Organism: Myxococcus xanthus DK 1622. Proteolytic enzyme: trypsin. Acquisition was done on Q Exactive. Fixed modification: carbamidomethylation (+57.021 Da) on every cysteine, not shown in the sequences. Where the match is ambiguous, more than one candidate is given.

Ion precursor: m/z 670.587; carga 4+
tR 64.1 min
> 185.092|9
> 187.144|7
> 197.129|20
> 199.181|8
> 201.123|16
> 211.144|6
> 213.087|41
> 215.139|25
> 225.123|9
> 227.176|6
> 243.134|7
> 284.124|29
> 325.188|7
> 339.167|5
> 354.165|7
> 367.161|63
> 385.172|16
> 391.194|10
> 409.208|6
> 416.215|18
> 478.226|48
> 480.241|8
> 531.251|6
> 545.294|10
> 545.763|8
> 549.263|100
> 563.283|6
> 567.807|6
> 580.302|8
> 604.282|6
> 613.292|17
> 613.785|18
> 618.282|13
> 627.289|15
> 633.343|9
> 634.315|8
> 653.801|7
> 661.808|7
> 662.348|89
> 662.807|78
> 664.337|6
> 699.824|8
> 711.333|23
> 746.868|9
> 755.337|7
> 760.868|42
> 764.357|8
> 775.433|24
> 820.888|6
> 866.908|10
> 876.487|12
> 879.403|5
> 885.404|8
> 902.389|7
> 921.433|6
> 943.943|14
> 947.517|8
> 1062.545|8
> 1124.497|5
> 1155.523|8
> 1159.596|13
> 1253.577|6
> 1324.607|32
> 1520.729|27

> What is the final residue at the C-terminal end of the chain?
It is arginine (R).

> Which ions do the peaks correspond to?
int. PD-CO at 185.09 | int. TL-CO at 187.14 | int. PV at 197.13 | int. LL-CO at 199.18 | b2 at 201.12 | int. PD at 213.09 | int. TL at 215.14 | int. LL at 227.18 | int. PDA at 284.12 | int. PDAT at 385.17 | y3 at 391.19 | int. PVPD at 409.21 | b7^2 at 416.22 | y4 at 478.23 | y5-H2O at 531.25 | b10^2 at 545.76 | y5 at 549.26 | y11^2 at 580.30 | b11-H2O^2 at 618.28 | b11^2 at 627.29 | b12-H2O^2 at 653.80 | y6 at 662.35 | b12^2 at 662.81 | b13^2 at 711.33 | b14^2 at 760.87 | y7 at 775.43 | b16^2 at 866.91 | y8 at 876.49 | b18-H2O^2 at 943.94 | y9 at 947.52 | y10 at 1062.55 | y11 at 1159.60 | b11 at 1253.58 | b12 at 1324.61 | b14 at 1520.73

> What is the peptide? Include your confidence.
1. TVVAHWHGDSYAPVPDATLLASTDR: firm

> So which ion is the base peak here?
The signal at m/z 549.263 corresponds to y5, namely the last 5 residues (ASTDR), charge 1+.

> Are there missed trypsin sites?
No, none.

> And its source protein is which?
Class I glutamine amidotransferase family protein (MXAN_3825, Q1D5R6), residues 131 to 155.

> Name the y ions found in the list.
y3, y4, y5, y6, y7, y8, y9, y10 and y11.